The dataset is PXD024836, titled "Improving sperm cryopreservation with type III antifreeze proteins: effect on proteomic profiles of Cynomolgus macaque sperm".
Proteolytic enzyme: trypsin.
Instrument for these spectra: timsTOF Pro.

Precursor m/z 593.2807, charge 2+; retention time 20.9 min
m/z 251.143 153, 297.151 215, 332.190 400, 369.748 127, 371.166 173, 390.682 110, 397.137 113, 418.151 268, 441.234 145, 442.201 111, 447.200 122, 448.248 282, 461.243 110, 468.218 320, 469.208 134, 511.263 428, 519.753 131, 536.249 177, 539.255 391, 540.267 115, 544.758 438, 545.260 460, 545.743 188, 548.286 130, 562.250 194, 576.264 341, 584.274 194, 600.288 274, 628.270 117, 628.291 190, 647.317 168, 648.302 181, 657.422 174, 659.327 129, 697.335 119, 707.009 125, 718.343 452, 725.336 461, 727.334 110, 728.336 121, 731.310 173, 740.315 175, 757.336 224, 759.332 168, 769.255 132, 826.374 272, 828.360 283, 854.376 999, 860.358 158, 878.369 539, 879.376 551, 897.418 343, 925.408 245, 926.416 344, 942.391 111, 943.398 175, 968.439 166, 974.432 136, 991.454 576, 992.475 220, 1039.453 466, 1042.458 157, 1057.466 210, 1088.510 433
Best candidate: PPLC(cam)AWEANK
Estimated probability: 0.99
Precursor error: -15.2 ppm; Share of listed intensity explained: 54%; Bonds covered: 9 of 9; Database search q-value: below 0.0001; Precursor neutral mass: 1184.547 Da; Peptide ends: one end was not made by the enzyme; Order taken from the database: none
Peak labels: 332.190 [y(3)] | 418.151 [int. C(cam)AW] | 468.218 [b(4)] | 511.263 [a(5)] | 536.249 [y(9)-NH3(2+)] | 539.255 [b(5)] | 544.758 [y(9)(2+)] | 545.260 [y(9)(2+) iso1] | 584.274 [parent-H2O(2+)] | 647.317 [y(5)] | 718.343 [y(6)] | 725.336 [b(6)] | 854.376 [b(7)] | 860.358 [y(7)-H2O] | 878.369 [y(7)] | 879.376 [y(7) iso1] | 897.418 [a(8)] | 925.408 [b(8)] | 974.432 [y(8)-NH3] | 991.454 [y(8)] | 1039.453 [b(9)] | 1088.510 [y(9)]